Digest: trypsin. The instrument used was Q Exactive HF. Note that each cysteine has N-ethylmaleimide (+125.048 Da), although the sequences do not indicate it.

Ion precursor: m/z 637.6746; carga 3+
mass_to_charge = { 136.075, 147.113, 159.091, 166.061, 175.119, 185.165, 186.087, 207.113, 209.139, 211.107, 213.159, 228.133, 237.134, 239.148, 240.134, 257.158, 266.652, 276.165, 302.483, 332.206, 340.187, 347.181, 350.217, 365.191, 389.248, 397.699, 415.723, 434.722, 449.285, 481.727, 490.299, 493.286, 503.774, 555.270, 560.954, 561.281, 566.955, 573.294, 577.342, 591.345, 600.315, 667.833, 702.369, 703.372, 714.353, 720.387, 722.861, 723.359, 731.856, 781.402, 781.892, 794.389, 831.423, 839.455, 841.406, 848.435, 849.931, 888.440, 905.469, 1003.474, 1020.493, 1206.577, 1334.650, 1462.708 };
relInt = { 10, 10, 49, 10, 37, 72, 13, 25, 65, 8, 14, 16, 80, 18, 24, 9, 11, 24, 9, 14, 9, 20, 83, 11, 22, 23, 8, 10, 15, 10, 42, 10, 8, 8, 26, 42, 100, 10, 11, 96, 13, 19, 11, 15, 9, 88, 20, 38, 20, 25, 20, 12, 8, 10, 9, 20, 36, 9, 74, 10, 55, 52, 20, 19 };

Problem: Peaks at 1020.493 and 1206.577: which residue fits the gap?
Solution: Here the gap is 186.084, a match for tryptophan (W) with its residue mass of 186.079.

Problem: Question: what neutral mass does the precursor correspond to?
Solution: Taking the proton mass 1.00728 off the m/z and then multiplying by 3 gives 1910.002 Da.

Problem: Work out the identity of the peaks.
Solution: 175.119 is y_1 | 276.165 is y_2 | 389.248 is y_3 | 490.299 is y_4 | 591.345 is y_5 | 720.387 is y_6 | 848.435 is y_7 | 905.469 is y_8 | 1020.493 is y_9 | 1206.577 is y_10 | 1334.650 is y_11 | 667.833 is y_11(2+) | 1462.708 is y_12 | 731.856 is y_12(2+) | 781.402 is y_13(2+) | 849.931 is y_14(2+) | 566.955 is y_14(3+) | 213.159 is b_2 | 350.217 is b_3 | 449.285 is b_4 | 577.342 is b_5 | 503.774 is b_8(2+) | 702.369 is y_6-H2O | 703.372 is y_6-NH3 | 831.423 is y_7-NH3 | 415.723 is y_7-H2O(2+) | 888.440 is y_8-NH3 | 1003.474 is y_9-NH3 | 722.861 is y_12-H2O(2+) | 723.359 is y_12-NH3(2+) | 841.406 is y_14-NH3(2+) | 332.206 is b_3-H2O | 185.165 is a_2 | 186.087 is internal GQ | 209.139 is internal VH-CO | 228.133 is internal VQ | 237.134 is internal VH | 257.158 is internal QK | 365.191 is internal HVQ | 493.286 is internal HVQK | 159.091 is imm(W)

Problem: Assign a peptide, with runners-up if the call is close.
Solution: LVHVQKWDGQETTLTR
Est. probability: 0.99